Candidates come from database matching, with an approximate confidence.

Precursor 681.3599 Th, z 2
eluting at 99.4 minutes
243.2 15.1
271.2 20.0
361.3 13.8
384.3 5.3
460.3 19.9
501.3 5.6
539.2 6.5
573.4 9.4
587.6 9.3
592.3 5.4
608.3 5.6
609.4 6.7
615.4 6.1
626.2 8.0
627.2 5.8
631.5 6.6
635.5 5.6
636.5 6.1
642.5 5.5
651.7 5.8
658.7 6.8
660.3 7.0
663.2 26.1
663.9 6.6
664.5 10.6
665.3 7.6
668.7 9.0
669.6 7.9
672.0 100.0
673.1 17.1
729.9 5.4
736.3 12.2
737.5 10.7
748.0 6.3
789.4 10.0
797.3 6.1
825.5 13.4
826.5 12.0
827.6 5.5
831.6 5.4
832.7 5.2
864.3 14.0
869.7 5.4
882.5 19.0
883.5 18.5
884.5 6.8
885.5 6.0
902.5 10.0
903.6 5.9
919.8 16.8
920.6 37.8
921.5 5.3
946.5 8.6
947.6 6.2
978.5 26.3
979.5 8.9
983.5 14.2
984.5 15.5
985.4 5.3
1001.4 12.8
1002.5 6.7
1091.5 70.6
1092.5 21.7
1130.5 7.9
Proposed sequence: (cam)-NVLNQYLVEGR [65%] / none of these [35%]
Neutral mass: 1360.705 Da
Marked peaks: 243.2 a2, 271.2 b2, 361.3 y3, 384.3 b3, 460.3 y4, 573.4 y5, 608.3 b5-H2O, 626.2 b5, 672.0 prec-H2O++, 736.3 y6, 789.4 b6, 902.5 b7, 903.6 b7 13C, 978.5 y8, 979.5 y8 13C, 983.5 b8-H2O, 984.5 b8-NH3, 985.4 b8-NH3 13C, 1001.4 b8, 1002.5 b8 13C, 1091.5 y9, 1092.5 y9 13C, 1130.5 b9

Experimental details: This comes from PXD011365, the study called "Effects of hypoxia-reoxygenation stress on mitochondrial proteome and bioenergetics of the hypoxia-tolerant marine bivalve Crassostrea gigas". The sample is from Magallana gigas. Conditions of this sample: material: gill mitochondria; extract: phosphoprotein-enriched mitochondrial proteins. Cleaved with trypsin. Precursors were fragmented using CID. Fragment m/z values are accurate only to about 0.5.